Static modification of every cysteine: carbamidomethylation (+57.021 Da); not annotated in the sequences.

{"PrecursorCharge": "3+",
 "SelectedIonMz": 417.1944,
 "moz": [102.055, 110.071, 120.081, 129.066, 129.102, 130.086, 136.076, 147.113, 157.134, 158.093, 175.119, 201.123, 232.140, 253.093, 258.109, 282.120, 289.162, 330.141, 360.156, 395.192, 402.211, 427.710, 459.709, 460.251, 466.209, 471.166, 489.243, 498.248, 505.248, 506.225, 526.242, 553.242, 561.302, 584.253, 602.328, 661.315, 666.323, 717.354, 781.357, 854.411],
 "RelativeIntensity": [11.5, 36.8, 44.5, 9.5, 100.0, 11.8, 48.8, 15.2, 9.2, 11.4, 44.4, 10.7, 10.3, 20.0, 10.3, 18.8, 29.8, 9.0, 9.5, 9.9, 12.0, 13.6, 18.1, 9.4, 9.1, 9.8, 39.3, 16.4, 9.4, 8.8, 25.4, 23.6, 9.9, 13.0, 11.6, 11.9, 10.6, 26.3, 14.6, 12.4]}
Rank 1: LAM[+15.9949]HDISSM[+15.9949]GR
Reliability: 99%
Elemental formula: C49H84N16O18S2 | Explained intensity: 42% | Order not fixed by the main ion series: L1-M3, S8-M9
Matched peaks: immonium H = 110.071; a2 = 157.134; y1-17 = 158.093; y1 = 175.119; y2 = 232.140; y4-64 = 402.211; y8-64(2+) = 427.710; y8(2+) = 459.709; y4 = 466.209; AM[+15.9949]HD internal = 471.166; y5-64 = 489.243; y5 = 553.242; b5 = 584.253; y6-64 = 602.328; y6 = 666.323; y7-64 = 717.354; y7 = 781.357; y8-64 = 854.411

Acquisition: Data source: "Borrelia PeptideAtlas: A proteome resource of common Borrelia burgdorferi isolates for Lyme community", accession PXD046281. The sample is from Borreliella burgdorferi. The sample: run type: fraction series; strain: B31-5A4; extract: total proteome, high pH reversed-phase fractionation; fraction: fraction 2.